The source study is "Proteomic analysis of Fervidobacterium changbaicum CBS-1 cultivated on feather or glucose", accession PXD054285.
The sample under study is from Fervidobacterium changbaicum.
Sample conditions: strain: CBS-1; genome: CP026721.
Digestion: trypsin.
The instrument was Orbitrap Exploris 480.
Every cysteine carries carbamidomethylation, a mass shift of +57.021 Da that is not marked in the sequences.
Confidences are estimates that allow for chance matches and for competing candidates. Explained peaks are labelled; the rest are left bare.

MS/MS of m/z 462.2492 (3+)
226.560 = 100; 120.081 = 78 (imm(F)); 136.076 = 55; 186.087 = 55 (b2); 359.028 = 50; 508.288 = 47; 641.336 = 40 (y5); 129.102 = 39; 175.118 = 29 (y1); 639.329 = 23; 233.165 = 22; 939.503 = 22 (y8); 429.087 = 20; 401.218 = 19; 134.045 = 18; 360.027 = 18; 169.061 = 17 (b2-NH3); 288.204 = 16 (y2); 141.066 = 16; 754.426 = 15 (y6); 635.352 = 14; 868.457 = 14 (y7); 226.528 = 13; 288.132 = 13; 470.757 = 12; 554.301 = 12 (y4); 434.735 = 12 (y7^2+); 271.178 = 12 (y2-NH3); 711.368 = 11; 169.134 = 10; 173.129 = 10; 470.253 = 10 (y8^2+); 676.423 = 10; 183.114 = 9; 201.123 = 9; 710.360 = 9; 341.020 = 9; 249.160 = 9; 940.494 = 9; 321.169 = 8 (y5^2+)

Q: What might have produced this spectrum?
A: ANFIANISHELR (firm, 99%)

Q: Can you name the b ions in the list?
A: b2.

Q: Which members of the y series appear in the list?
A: y1, y2, y4, y5, y6, y7 and y8.